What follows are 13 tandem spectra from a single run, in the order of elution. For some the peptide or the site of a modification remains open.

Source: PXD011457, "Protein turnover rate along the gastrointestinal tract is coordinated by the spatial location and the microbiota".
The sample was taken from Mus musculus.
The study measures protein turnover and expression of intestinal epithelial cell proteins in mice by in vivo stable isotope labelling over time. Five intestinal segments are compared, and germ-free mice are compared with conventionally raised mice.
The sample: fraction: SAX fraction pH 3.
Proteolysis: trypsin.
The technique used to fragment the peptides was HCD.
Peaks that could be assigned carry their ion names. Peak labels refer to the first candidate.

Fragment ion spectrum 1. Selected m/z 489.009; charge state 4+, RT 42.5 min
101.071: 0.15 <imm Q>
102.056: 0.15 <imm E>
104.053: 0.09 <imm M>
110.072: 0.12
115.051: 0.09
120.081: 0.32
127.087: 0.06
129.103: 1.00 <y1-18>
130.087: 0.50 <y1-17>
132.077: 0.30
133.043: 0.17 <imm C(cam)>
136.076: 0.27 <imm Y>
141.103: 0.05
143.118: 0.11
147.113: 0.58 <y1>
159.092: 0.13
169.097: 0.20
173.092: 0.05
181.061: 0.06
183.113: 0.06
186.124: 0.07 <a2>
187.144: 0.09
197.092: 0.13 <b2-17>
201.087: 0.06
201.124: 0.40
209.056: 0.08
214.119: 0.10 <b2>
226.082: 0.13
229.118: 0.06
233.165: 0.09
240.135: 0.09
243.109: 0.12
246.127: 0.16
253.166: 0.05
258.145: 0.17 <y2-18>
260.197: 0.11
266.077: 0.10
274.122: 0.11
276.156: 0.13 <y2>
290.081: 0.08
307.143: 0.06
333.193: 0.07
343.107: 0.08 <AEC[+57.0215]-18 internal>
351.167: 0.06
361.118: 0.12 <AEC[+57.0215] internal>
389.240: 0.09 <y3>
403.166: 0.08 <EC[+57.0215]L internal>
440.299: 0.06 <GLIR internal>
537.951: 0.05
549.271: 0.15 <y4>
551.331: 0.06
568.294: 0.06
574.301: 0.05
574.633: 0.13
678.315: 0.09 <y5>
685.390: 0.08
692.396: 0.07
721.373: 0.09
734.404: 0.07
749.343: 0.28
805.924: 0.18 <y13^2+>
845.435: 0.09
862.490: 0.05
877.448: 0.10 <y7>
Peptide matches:
- VNQGLIRMYKAEC[+57.0215]LEK picked at isotope +1 (0.99)
Cleavages seen: 8 of 15
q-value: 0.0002
Protein's organism: Mus musculus

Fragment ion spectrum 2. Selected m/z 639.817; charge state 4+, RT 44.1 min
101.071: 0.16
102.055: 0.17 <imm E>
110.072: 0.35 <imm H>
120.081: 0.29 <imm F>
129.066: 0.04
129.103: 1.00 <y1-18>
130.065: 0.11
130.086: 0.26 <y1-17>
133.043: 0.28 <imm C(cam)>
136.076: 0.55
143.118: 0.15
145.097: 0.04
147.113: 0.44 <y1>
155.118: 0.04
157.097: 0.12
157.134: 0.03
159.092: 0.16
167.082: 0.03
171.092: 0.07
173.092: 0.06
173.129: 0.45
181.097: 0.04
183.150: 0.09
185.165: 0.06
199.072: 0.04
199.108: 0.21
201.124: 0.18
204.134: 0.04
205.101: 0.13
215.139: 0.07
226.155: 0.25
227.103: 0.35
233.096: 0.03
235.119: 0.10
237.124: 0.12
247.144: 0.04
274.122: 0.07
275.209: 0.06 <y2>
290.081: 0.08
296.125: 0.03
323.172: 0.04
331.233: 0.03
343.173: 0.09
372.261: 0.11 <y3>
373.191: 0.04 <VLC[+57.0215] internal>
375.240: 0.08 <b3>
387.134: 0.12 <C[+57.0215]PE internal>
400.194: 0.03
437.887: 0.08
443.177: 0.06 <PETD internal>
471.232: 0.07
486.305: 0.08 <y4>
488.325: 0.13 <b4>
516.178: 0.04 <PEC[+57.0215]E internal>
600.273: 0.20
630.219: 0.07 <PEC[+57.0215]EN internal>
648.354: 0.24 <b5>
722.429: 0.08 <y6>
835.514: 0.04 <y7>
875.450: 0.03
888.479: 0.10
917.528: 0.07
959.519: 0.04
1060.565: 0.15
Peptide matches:
- KFVLC[+57.0215]PEC[+57.0215]ENPETDLHVNPKK picked at isotope +2 (0.90)
Cleavages seen: 9 of 20
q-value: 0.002
Protein's organism: Mus musculus

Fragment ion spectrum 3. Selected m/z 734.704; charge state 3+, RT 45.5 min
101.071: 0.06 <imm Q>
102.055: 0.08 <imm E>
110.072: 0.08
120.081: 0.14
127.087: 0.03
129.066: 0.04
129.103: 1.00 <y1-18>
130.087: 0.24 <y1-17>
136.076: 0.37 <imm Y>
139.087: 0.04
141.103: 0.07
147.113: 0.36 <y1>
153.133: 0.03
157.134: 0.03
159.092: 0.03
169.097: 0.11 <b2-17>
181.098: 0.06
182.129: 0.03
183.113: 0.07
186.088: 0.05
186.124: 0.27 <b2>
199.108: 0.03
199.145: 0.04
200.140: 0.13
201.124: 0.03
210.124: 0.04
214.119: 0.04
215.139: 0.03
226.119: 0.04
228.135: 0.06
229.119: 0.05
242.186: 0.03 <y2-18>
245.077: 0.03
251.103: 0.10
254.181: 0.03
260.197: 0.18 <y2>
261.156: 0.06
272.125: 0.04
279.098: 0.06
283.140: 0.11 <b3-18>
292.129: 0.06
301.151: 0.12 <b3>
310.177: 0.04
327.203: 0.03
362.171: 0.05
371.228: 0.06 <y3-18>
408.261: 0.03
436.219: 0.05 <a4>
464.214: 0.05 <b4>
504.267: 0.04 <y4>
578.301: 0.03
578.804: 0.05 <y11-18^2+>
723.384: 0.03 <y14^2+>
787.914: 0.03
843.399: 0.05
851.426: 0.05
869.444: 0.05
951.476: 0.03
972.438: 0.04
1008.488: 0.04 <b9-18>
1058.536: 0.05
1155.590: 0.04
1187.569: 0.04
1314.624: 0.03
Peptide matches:
- GKDYYQTLGLARGASDDEIK picked at isotope +2 (0.85)
- other (0.15)
Cleavages seen: 7 of 19
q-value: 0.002
Protein's organism: Mus musculus

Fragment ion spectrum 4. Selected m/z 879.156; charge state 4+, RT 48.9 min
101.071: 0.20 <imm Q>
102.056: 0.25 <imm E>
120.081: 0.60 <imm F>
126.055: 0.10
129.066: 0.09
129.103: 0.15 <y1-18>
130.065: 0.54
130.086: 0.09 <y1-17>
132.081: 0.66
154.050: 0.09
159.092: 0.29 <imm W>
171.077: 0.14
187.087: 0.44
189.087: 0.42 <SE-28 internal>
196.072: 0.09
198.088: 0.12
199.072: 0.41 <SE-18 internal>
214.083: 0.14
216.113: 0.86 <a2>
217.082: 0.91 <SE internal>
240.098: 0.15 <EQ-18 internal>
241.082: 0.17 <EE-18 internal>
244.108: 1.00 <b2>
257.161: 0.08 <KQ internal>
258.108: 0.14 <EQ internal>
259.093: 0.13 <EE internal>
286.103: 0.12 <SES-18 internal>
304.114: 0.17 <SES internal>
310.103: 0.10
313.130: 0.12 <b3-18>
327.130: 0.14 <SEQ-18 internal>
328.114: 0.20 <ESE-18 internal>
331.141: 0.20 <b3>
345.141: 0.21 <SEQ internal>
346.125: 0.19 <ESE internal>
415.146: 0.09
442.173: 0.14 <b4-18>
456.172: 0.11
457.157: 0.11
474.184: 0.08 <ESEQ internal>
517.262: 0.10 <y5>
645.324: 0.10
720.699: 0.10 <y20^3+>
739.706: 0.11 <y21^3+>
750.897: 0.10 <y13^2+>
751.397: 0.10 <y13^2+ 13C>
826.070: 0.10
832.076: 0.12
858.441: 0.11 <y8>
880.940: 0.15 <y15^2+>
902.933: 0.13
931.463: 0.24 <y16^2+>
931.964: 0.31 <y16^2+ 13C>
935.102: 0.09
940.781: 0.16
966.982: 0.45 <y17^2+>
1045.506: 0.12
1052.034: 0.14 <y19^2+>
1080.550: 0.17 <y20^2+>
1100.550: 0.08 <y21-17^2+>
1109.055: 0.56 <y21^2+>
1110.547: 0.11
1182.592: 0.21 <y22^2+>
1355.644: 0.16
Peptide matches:
- GWSESEQSEEFGGGIATMERKQTENARPSGEK picked at isotope +1 (0.90)
Cleavages seen: 12 of 31
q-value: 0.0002
Protein's organism: Mus musculus

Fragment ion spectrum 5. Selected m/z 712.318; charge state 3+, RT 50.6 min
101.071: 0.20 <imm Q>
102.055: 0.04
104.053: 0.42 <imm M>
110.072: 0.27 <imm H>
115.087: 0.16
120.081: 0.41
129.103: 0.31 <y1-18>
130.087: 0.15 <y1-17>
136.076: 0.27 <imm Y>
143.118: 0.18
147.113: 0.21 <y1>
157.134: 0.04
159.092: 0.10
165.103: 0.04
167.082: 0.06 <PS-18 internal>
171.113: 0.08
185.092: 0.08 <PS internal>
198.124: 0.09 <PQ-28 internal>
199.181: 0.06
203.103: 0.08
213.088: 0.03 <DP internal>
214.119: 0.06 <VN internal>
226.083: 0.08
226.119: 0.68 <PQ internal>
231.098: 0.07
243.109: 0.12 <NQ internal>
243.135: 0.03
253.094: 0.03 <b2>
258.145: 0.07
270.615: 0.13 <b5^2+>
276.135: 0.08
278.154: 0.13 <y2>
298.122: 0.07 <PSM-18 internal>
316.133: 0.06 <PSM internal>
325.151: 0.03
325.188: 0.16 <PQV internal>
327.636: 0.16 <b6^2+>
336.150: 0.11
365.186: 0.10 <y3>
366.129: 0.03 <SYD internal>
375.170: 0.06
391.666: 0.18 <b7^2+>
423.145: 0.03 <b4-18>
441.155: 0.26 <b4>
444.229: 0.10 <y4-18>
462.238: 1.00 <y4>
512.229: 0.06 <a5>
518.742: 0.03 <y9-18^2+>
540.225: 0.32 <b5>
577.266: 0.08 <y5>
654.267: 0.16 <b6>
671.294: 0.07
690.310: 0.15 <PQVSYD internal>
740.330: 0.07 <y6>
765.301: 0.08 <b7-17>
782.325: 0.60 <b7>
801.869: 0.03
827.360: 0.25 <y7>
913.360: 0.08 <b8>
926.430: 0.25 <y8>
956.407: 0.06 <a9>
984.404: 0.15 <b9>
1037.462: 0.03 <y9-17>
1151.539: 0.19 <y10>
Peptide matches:
- HN[+0.9840]GMVNQMAPQVSYDPSMK (0.98)
Cleavages seen: 15 of 18
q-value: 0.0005
Protein's organism: Mus musculus

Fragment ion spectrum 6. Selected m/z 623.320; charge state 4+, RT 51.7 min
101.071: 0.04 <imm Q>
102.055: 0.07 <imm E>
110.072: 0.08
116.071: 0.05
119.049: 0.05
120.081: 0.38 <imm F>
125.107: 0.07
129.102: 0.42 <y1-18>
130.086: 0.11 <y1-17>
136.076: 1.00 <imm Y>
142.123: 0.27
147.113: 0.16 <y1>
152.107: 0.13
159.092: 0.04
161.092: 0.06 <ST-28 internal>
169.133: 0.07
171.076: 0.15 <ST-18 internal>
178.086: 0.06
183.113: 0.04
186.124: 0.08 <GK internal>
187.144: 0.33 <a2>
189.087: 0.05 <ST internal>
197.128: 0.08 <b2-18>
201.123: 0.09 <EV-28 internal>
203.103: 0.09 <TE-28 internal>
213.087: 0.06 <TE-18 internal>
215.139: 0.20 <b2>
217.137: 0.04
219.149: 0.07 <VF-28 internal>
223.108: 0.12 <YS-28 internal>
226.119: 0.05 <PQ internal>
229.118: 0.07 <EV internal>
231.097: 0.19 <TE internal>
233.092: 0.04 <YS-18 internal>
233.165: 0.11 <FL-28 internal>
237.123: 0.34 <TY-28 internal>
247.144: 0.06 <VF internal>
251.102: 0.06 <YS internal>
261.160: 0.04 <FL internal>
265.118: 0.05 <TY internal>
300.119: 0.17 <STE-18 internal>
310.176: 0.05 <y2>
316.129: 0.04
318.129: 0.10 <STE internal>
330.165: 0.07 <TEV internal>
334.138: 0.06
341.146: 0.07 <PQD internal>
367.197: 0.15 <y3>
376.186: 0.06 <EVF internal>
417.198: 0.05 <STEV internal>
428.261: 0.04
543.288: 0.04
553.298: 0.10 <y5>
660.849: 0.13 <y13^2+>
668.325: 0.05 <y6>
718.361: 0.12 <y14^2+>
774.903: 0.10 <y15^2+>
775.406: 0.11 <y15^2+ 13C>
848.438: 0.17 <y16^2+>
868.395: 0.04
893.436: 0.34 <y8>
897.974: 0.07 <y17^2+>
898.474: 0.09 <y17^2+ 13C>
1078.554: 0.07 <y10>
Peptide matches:
- LTYSTEVFLDGGKGKPQDSVGYK picked at isotope +1 (0.99)
Cleavages seen: 13 of 22
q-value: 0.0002
Protein's organism: Mus musculus

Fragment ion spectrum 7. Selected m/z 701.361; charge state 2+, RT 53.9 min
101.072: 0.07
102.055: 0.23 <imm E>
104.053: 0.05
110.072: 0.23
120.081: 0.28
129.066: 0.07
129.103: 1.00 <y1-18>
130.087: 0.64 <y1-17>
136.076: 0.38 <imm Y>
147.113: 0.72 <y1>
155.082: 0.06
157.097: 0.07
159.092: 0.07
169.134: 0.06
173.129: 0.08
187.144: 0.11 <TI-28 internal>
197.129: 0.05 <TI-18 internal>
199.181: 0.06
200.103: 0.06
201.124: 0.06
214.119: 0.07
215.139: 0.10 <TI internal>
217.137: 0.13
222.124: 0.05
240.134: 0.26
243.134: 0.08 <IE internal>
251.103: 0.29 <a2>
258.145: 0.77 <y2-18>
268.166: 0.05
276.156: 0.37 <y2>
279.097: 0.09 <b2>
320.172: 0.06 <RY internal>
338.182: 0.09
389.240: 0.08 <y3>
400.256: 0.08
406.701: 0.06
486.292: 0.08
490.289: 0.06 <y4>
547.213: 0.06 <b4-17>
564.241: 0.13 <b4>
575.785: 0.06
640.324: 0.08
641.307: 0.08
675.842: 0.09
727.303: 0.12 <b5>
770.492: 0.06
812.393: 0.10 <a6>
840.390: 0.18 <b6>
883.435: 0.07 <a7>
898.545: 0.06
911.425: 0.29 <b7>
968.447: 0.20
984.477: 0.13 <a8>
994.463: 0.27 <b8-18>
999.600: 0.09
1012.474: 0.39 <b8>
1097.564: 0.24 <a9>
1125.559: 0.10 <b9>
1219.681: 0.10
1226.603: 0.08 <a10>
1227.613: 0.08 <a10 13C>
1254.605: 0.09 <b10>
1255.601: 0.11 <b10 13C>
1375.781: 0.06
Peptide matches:
- DYERYLATIEK picked at isotope +1 (0.99)
Cleavages seen: 8 of 10
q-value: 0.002
Protein's organism: Mus musculus

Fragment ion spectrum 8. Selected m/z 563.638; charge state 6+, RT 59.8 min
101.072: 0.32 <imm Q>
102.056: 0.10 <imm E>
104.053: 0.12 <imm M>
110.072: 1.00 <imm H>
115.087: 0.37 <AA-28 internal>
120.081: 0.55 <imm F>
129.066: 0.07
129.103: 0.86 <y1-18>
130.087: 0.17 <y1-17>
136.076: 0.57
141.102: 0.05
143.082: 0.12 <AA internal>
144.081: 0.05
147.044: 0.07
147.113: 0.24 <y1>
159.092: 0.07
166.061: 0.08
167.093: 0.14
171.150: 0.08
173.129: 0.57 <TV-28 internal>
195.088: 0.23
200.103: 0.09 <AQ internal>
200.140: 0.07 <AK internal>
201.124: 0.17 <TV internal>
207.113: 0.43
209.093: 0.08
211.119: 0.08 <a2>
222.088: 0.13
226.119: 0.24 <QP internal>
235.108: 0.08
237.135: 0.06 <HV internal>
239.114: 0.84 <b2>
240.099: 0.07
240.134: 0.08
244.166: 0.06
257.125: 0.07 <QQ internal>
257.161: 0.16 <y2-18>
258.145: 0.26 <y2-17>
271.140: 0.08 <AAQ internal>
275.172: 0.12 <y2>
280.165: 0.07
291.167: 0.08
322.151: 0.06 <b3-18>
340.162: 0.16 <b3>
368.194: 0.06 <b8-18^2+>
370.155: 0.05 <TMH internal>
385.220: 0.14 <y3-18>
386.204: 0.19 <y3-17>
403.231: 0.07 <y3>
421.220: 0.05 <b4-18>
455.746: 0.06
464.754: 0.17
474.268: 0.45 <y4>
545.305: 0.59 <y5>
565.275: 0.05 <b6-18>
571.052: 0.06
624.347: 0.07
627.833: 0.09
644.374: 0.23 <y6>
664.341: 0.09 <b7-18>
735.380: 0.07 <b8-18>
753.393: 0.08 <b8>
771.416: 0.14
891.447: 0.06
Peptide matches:
- THTVGSVAKVEQVKFDALTMHVQPQVAAQQK picked at isotope +1 (0.90)
Cleavages seen: 9 of 30
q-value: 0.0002
Protein's organism: Mus musculus

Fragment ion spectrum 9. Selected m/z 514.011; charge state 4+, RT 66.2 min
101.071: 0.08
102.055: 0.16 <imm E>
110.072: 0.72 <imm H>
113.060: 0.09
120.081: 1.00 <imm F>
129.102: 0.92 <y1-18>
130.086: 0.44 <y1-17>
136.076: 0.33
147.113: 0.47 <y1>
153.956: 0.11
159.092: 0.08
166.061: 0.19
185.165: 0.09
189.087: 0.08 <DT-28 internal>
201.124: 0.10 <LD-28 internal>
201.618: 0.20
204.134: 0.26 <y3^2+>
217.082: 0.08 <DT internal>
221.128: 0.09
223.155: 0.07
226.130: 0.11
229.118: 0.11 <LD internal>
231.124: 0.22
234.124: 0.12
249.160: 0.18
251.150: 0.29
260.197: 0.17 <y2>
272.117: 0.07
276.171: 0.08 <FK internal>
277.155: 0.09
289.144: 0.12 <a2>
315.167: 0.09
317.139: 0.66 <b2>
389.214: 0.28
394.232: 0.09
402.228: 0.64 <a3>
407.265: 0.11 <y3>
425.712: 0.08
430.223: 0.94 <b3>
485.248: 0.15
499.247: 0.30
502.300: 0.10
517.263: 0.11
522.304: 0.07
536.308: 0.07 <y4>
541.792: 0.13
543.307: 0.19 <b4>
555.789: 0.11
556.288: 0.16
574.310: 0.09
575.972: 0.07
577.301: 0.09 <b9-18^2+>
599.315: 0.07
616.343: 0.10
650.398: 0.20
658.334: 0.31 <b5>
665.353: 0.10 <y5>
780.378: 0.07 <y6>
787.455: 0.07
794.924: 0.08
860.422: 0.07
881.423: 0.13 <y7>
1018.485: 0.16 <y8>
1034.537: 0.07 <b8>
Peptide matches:
- RC[+57.0215]LLDTFKHTDEEFLK picked at isotope +1 (0.99)
Cleavages seen: 12 of 15
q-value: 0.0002
Protein's organism: Mus musculus

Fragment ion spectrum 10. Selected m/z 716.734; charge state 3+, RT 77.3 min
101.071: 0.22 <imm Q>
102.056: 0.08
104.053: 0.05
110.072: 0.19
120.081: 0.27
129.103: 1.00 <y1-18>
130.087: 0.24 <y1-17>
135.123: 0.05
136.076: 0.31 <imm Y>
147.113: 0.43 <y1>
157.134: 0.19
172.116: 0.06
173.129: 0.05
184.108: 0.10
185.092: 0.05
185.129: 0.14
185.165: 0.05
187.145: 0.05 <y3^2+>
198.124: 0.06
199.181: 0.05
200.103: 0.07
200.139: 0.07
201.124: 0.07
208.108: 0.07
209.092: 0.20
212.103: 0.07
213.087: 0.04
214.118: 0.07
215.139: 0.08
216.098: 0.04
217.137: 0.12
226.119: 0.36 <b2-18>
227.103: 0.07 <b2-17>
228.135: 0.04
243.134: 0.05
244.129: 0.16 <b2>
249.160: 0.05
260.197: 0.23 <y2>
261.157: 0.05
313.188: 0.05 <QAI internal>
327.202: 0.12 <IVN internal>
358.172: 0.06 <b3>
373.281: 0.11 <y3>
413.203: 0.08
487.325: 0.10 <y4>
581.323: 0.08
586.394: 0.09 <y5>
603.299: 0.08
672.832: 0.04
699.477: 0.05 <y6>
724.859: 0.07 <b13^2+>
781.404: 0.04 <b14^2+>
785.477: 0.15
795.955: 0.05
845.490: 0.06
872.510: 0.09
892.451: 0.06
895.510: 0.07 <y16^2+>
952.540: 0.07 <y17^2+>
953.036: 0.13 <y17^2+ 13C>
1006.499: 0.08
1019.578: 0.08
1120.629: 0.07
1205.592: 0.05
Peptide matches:
- DKNTVVRAYSDQAIVNLLK picked at isotope +1 (0.90)
Cleavages seen: 8 of 18
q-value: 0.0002
Protein's organism: Mus musculus

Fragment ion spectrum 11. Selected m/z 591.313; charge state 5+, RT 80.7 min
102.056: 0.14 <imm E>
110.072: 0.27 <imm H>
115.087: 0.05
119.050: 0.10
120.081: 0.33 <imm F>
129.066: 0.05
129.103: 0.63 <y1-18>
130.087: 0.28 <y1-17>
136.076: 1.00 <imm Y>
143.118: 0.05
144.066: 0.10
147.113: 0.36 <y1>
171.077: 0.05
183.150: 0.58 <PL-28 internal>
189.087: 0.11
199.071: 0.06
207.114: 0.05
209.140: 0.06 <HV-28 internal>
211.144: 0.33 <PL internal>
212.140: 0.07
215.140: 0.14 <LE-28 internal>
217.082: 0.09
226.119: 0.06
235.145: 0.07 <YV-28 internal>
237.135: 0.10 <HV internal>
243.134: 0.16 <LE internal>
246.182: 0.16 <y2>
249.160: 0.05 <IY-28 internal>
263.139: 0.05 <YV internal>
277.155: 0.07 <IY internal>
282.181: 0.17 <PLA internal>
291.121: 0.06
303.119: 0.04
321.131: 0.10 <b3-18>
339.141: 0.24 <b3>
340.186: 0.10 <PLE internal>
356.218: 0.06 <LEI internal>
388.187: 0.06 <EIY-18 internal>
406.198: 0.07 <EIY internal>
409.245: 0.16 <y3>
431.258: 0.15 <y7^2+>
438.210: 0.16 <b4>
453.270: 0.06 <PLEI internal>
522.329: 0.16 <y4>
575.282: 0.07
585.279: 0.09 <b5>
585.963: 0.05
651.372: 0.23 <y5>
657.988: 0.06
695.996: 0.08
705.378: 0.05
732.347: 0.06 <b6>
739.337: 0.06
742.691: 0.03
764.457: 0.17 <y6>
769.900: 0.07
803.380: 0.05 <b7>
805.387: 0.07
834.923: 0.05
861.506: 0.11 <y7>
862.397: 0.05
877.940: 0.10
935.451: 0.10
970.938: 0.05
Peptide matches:
- NSHVFFATAKDENGKPLAYPLEIYVK picked at isotope +1 (0.85)
- other (0.15)
Cleavages seen: 12 of 25
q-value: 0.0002
Protein's organism: Mus musculus

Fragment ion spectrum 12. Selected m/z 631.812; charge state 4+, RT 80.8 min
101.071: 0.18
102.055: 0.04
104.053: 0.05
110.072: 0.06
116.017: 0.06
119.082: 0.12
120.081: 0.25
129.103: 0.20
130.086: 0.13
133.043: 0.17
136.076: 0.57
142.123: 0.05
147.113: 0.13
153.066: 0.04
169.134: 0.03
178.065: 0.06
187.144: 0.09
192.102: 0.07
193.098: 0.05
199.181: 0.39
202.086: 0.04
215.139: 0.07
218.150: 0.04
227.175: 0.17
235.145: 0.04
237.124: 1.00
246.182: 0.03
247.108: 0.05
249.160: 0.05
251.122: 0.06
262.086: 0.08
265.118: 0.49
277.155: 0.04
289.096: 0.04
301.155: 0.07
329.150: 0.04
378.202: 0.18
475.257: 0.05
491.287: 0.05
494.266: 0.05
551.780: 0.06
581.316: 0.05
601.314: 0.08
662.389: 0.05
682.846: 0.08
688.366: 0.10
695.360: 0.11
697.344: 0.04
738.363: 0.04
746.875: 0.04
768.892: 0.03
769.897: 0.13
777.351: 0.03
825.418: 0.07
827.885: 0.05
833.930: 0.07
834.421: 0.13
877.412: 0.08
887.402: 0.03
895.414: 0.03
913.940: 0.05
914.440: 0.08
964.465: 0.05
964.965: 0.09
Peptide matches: none found

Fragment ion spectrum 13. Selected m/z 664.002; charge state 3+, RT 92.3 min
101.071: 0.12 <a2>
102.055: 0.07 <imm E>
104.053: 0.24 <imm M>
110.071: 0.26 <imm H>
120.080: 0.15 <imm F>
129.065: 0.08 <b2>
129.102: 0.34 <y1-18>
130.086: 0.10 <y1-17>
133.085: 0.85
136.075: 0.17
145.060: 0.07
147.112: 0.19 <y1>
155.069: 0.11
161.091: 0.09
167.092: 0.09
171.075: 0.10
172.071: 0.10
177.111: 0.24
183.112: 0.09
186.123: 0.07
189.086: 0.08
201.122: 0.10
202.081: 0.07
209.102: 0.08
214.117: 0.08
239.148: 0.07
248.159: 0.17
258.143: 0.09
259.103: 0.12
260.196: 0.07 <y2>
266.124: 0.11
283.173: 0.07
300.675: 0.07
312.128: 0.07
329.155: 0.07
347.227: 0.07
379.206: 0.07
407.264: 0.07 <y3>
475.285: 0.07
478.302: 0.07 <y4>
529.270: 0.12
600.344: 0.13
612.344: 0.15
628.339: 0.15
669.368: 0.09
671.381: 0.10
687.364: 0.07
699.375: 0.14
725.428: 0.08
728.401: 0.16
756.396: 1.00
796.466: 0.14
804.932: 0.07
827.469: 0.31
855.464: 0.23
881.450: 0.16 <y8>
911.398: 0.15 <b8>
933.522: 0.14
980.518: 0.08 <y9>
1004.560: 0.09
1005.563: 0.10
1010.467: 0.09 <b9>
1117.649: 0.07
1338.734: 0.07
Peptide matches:
- GAMLTH[+57.0215]ENVVSNMAAFLK (0.25)
- GAM[+57.0215]LTHENVVSNMAAFLK (0.05)
- [+57.0215]-GAMLTHENVVSNMAAFLK (0.05)
- other (0.65)